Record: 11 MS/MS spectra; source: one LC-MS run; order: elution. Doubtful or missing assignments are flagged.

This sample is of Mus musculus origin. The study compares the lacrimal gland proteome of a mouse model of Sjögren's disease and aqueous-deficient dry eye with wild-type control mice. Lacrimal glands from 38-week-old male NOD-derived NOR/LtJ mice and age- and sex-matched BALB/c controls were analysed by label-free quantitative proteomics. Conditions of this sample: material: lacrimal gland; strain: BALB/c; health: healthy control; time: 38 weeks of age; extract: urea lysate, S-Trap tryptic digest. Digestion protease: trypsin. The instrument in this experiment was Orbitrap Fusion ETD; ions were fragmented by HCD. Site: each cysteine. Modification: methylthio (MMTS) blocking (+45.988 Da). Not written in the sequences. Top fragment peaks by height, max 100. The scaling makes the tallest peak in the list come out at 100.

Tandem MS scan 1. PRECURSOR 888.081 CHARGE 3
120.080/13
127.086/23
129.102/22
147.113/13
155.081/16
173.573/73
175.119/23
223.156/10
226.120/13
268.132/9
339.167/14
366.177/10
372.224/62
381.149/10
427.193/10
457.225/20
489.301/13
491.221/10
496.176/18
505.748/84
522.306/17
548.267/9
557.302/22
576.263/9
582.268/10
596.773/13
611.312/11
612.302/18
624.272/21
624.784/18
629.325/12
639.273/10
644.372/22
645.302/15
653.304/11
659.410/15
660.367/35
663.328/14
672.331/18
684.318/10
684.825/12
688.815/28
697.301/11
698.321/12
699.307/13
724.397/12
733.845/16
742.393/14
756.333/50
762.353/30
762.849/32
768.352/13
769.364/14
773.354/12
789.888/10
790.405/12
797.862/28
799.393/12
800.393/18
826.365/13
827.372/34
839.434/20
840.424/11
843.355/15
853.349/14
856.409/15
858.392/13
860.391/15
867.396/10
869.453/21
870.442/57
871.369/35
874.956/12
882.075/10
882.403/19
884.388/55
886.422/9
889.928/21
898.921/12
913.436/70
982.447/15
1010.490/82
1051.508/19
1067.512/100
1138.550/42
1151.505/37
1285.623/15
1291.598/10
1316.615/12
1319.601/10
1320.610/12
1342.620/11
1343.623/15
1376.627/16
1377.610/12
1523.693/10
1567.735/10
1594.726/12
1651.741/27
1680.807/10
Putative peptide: REPDSNGGGPTTTGGPPAGAEEAQRPR (prob. 0.30)
Precursor neutral mass: 2661.221 Da
Matched peaks: y1 175.119, b3-NH3 366.177, b12-H2O 2+ 576.263, b6 699.307, b7 756.333, y17-H2O 2+ 839.434, b9-NH3 853.349, parent-H2O 3+ 882.075, parent-NH3 3+ 882.403, y10-NH3 1067.512, b12-H2O 1151.505

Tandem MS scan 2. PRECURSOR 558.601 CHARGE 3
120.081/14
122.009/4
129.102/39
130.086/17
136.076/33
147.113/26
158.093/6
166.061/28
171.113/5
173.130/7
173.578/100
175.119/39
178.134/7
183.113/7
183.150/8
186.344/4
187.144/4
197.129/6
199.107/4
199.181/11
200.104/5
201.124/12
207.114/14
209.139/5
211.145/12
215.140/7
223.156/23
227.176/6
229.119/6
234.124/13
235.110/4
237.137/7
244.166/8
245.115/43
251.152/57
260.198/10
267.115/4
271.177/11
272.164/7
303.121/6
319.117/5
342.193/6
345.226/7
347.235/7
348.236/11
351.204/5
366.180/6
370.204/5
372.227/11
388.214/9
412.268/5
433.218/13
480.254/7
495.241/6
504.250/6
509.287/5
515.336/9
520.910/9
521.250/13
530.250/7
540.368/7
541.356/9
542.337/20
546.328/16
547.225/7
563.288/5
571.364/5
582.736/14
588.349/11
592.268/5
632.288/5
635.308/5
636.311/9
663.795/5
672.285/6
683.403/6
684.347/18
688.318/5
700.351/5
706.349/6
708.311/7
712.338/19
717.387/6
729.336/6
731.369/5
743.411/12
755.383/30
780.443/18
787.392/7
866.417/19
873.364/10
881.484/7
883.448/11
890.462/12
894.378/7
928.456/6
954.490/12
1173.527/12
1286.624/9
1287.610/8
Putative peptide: IHHLDECPHSQALK (prob. 0.99)
PTMs: only the fixed ones
Matched intensity: 24%
Protein: Anterior gradient protein 2 homolog (Agr2, O88312)
Organism: Mus musculus
Precursor neutral mass: 1672.781 Da
Residues the ladder does not order: D5-C7, S10-Q11
Matched peaks: y1-H2O 129.102, y1-NH3 130.086, y1 147.113, a2 223.156, b2 251.152, y2 260.198, y6 2+ 342.193, b3-H2O 370.204, b3 388.214, y13 3+ 520.910, y5 546.328, b11 2+ 672.285, y12 2+ 712.338, y7 780.443, b7 894.378, y10 1173.527

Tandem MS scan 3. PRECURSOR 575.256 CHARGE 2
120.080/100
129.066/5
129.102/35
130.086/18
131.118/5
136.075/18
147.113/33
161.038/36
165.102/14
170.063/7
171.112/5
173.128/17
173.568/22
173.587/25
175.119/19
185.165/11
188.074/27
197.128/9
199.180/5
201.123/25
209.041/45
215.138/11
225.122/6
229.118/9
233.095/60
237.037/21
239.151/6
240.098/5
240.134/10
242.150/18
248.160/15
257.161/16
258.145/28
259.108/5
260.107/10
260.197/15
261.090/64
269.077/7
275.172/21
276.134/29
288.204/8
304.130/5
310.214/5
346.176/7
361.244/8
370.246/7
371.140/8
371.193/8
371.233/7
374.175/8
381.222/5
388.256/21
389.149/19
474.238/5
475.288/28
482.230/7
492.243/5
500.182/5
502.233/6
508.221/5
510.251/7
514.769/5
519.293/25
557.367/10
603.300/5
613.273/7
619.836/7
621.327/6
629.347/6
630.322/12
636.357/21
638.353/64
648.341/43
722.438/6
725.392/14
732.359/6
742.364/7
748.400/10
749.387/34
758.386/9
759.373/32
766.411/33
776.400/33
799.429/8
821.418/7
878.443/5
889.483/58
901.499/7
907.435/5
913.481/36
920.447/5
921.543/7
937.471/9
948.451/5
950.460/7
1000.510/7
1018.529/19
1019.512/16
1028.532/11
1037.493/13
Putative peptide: SCFQYSIQK (prob. 0.99)
PTMs: only the fixed ones
Matched intensity: 36%
Protein: Isocitrate dehydrogenase [NADP], mitochondrial (Idh2, P54071)
Organism: Mus musculus
Precursor neutral mass: 1148.497 Da
Residues the ladder does not order: S1-C2
Matched peaks: imm F 120.080, y1-H2O 129.102, y1-NH3 130.086, imm Y 136.075, y1 147.113, a2 209.041, b2 237.037, y2-H2O 257.161, y2-NH3 258.145, y2 275.172, y3-H2O 370.246, y3-NH3 371.233, y3 388.256, y4 475.288, QYSI internal 492.243, y5-NH3 621.327, y5 638.353, y6-H2O 748.400, y6-NH3 749.387, y6 766.411, y7 913.481

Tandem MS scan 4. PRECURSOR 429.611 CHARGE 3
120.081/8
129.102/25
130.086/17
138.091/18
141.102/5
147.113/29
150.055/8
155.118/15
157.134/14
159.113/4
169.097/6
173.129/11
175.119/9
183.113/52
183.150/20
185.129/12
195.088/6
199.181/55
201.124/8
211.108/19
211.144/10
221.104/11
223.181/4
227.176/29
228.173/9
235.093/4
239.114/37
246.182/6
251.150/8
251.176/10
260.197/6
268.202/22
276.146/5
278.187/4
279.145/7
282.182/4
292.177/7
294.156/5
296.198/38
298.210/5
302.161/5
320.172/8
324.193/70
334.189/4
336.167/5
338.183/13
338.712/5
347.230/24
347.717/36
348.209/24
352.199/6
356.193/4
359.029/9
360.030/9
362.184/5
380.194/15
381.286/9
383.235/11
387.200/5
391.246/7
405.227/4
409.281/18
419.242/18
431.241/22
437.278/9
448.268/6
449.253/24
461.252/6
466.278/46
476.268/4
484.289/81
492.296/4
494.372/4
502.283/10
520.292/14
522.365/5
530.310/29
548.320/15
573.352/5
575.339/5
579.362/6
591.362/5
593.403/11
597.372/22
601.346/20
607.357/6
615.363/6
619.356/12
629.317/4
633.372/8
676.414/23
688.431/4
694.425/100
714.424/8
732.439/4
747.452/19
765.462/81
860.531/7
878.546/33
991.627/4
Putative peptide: LS[-18.0106]ILIAPIHTVK (prob. 0.80)
Precursor neutral mass: 1285.811 Da
Matched peaks: y1-H2O 129.102, y1-NH3 130.086, AP-CO internal 141.102, y1 147.113, a2 155.118, IA-CO internal 157.134, AP internal 169.097, TV-CO internal 173.129, b2 183.113, PI-CO internal 183.150, IA internal 185.129, IL-CO internal 199.181, TV internal 201.124, PI internal 211.144, HT-H2O internal 221.104, IL internal 227.176, y2-H2O 228.173, HT internal 239.114, y2 246.182, IH internal 251.150, a3 268.202, b3-H2O 278.187, IAP internal 282.182, b3 296.198, HTV-H2O internal 320.172, IHT-H2O internal 334.189, HTV internal 338.183, y6-H2O 2+ 338.712, y3 347.230, y6 2+ 347.717, IHT internal 352.199, a4 381.286, y7 2+ 383.235, b4 409.281, APIH internal 419.242, PIHT internal 449.253, y4-H2O 466.278, y4 484.289, a5 494.372, b5 522.365, PIHTV internal 548.320, y5-H2O 579.362, b6 593.403, y5 597.372, y6-H2O 676.414, y6 694.425, y7-H2O 747.452, y7 765.462, y8-H2O 860.531, y8 878.546, y9 991.627

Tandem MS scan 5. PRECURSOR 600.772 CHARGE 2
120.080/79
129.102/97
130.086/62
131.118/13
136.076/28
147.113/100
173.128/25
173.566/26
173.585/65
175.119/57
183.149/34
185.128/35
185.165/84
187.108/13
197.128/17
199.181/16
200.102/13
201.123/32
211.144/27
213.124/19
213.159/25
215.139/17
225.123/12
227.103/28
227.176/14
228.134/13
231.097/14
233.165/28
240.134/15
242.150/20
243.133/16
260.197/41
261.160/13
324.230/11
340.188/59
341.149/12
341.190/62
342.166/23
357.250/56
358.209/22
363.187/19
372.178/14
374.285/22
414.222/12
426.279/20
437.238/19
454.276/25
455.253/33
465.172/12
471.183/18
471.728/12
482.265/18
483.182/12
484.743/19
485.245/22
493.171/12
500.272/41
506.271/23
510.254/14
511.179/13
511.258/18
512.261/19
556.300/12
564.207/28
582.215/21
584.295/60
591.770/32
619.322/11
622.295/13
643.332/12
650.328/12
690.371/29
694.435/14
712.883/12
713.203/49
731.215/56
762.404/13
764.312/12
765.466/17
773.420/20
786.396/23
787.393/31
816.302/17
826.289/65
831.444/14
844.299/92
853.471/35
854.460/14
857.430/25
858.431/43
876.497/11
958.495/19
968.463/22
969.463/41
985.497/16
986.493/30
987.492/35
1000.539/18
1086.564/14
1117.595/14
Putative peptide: EEDHACIPIK (prob. 0.99)
PTMs: only the fixed ones
Matched intensity: 31%
Protein: Elongation factor 2 (Eef2, P58252)
Organism: Mus musculus
Precursor neutral mass: 1199.529 Da
Residues the ladder does not order: none
Matched peaks: y1-H2O 129.102, y1-NH3 130.086, y1 147.113, a2 231.097, y2 260.197, IPI internal 324.230, y3 357.250, y7 2+ 414.222, b8 2+ 471.183, y8 2+ 471.728, a4 483.182, b4-H2O 493.171, b4 511.179, b5-H2O 564.207, b5 582.215, parent-H2O 2+ 591.770, y5 619.322, y6 690.371, b6-H2O 713.203, b6 731.215, a7 816.302, b7-H2O 826.289, b7 844.299

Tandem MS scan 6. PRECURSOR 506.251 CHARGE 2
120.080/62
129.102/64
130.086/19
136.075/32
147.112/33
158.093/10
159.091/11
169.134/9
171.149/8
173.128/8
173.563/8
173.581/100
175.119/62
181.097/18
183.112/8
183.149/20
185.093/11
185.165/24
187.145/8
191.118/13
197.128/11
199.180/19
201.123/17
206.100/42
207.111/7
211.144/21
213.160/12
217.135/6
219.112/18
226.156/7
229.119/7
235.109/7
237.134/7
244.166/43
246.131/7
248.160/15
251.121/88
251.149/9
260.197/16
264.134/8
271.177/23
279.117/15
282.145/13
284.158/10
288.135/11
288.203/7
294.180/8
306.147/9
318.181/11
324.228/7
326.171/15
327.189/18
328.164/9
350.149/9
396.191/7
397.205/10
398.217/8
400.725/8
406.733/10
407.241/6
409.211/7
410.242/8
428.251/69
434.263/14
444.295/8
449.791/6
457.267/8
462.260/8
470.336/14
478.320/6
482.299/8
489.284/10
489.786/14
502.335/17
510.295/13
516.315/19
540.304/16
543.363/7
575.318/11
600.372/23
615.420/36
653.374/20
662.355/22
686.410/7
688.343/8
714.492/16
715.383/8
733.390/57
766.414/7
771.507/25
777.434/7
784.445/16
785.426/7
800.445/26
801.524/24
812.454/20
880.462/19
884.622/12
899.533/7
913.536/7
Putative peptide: MFASFPT[-18.0106]TK (prob. 0.85)
PTMs: dehydration on T7
Matched intensity: 31%
Precursor neutral mass: 1010.487 Da
Residues the ladder does not order: P6-T7
Matched peaks: imm F 120.080, y1-H2O 129.102, y1-NH3 130.086, y1 147.112, y2 248.160, a2 251.121, PT[-18.0106]T-H2O internal 264.134, b2 279.117, PT[-18.0106]T internal 282.145, FAS-H2O internal 288.135, FAS internal 306.147, FPT[-18.0106] internal 328.164, b3 350.149, y4-H2O 410.242, y4 428.251, y5 575.318, y6 662.355, y7-H2O 715.383, y7 733.390, y8 880.462

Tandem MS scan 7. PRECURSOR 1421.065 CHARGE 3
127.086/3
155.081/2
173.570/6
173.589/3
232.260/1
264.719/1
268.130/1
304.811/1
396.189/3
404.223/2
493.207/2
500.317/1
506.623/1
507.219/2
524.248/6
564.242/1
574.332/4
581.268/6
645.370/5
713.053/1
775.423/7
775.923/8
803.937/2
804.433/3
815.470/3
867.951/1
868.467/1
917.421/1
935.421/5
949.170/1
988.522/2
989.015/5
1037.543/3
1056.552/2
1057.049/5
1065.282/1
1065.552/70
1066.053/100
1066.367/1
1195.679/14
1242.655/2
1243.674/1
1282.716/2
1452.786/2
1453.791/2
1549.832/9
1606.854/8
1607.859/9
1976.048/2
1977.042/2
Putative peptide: unassigned
Precursor neutral mass: 4260.173 Da

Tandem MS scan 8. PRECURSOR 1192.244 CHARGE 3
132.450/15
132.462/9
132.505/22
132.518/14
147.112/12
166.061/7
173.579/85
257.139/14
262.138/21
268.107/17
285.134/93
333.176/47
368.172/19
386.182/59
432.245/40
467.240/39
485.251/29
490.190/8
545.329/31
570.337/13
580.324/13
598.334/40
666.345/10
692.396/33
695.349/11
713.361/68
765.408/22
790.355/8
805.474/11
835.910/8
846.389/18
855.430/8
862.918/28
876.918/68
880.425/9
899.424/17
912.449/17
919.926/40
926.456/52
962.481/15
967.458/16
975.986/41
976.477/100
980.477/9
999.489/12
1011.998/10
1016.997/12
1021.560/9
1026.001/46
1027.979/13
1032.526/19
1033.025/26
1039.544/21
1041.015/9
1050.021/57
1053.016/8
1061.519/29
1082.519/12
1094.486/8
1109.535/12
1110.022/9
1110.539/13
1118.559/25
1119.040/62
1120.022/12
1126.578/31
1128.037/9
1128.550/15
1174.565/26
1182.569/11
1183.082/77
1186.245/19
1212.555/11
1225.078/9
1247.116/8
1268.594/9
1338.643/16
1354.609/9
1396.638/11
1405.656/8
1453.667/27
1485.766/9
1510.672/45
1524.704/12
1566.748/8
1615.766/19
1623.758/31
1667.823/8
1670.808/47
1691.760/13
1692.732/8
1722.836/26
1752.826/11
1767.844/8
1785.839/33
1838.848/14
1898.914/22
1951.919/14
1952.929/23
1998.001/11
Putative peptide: unassigned
Precursor neutral mass: 3573.710 Da

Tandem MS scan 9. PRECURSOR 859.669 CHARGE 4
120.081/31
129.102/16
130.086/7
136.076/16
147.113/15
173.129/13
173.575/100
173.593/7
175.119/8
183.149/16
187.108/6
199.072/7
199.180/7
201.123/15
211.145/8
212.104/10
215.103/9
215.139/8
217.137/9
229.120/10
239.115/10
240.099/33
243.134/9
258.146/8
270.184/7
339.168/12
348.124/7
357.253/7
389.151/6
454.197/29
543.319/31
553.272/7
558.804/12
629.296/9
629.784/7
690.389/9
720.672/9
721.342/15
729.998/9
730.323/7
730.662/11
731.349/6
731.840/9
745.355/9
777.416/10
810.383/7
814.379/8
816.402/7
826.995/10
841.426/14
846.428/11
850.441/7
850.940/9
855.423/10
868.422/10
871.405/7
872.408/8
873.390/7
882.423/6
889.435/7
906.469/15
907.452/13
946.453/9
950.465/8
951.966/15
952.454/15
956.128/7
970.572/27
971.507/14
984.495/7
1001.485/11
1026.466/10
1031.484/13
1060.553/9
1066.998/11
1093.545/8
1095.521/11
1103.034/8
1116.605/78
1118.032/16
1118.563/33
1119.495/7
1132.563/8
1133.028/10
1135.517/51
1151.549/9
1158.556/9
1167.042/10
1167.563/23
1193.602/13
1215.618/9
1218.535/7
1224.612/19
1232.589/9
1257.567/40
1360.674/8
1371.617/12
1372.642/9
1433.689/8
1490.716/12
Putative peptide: QQVDVFDGVLVCTGHHTDAHLPLESFPGIEK isolated at M+1 (prob. 0.90)
PTMs: only the fixed ones
Matched intensity: 34%
Protein: Flavin-containing monooxygenase 5 (Fmo5, P97872)
Organism: Mus musculus
Precursor neutral mass: 3434.647 Da (M+1 peak)
Residues the ladder does not order: Q1-D7, G8-V9, C12-L21, P22-L23, P27-E30
Matched peaks: imm F 120.081, y1-H2O 129.102, y1-NH3 130.086, y1 147.113, b2-H2O 239.115, b2-NH3 240.099, y2-H2O 258.146, GVL internal 270.184, b3-NH3 339.168, b4-NH3 454.197, y5 543.319, b5-NH3 553.272, y10 2+ 558.804, y6 690.389, y7 777.416, b7-H2O 814.379, y22 3+ 816.402, y24 3+ 868.422, b8-H2O 871.405, b8-H2O M+1 872.408, b16-H2O 2+ 882.423, y8-NH3 889.435, y8 906.469, y18-NH3 2+ 984.495, b19-NH3 2+ 1026.466, y10 1116.605, y20 2+ 1118.032, b21-NH3 2+ 1151.549, y21-H2O 2+ 1158.556, y21 2+ 1167.563

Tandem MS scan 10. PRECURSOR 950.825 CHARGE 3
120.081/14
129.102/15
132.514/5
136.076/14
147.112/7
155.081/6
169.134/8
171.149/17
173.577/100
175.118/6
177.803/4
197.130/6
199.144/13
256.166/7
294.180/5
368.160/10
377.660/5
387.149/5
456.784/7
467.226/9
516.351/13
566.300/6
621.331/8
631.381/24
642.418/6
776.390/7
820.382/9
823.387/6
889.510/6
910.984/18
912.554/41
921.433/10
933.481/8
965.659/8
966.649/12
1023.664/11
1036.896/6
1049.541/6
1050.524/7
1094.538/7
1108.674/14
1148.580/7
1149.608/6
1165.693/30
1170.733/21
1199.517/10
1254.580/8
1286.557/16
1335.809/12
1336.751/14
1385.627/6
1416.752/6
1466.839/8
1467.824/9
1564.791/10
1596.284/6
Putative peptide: VVGYFVSGCDPTIMGIGPVPAIN[+0.9840]GALKK (prob. 0.90)
PTMs: deamidation on N23
Matched intensity: 39%
Protein: 3-ketoacyl-CoA thiolase, mitochondrial (Acaa2, Q8BWT1)
Organism: Mus musculus
Precursor neutral mass: 2849.453 Da
Residues the ladder does not order: Y4-F5, V6-D10, P11-I13, G15-I16, P18-V19, P20-I22, G24-K27
Matched peaks: imm F 120.081, y1-H2O 129.102, imm Y 136.076, y1 147.112, a2 171.149, b2 199.144, b3 256.166, PVP internal 294.180, GYF internal 368.160, y9 2+ 456.784, y5 516.351, b5 566.300, y6 631.381, y18 2+ 889.510, y9 912.554, y11 1108.674, y12 1165.693, y14 1335.809, y15 1466.839

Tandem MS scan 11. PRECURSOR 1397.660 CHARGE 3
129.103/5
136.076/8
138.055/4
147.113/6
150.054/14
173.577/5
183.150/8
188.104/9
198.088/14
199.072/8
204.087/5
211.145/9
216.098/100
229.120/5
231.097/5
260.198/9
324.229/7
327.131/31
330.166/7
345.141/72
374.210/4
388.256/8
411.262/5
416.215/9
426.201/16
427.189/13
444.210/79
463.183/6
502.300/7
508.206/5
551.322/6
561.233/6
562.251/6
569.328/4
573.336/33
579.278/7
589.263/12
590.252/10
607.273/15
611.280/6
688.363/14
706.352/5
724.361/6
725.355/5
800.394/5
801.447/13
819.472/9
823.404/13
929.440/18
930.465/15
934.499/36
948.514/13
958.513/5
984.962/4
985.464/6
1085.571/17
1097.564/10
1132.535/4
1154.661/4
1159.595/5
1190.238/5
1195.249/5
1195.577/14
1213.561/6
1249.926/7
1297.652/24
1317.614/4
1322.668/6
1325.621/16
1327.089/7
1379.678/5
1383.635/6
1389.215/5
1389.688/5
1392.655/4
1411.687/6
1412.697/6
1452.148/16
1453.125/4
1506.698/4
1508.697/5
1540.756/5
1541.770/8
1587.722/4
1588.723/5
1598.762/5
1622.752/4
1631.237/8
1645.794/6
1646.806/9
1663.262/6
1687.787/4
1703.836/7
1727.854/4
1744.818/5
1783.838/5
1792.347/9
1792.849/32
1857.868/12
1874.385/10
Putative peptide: NTEVYPILSSALHDPQYFEQ[+0.9840]PDSFNPDHFLDANGALK (prob. 0.60); else NTEVYPILSSALHDPQ[+0.9840]YFEQPDSFNPDHFLDANGALK (prob. 0.25)
Localization is not certain.
Precursor neutral mass: 4189.958 Da
Matched peaks (first sequence): y1-H2O 129.103, imm Y 136.076, y1 147.113, PI-CO internal 183.150, a2 188.104, b2-H2O 198.088, b2-NH3 199.072, PI internal 211.145, b2 216.098, EV internal 229.120, TE internal 231.097, y2 260.198, PIL internal 324.229, b3-H2O 327.131, TEV internal 330.166, b3 345.141, YPI internal 374.210, y4 388.256, PILS internal 411.262, a4 416.215, b4-H2O 426.201, b4-NH3 427.189, b4 444.210, y5 502.300, PDSFN internal 561.233, PILSSA internal 569.328, y6 573.336, a5 579.278, b5-H2O 589.263, b5-NH3 590.252, b5 607.273, y7 688.363, y13 2+ 706.352, y8 801.447, y15 2+ 823.404, y17 2+ 929.440, y9 948.514, y18-H2O 2+ 984.962, y18-H2O 2+ M+1 985.464, y10 1085.571, y21 2+ 1213.561, y12 1297.652, y24 2+ 1383.635, y13 1411.687, y13 M+1 1412.697, y25 2+ 1452.148, y26 2+ 1508.697, b14 1540.756, b14 M+1 1541.770, y28 2+ 1587.722, y29 2+ 1631.237, y15 1645.794, y15 M+1 1646.806, y30 2+ 1687.787, y32-H2O 2+ 1783.838, y32 2+ 1792.849, y17 1857.868, y33 2+ 1874.385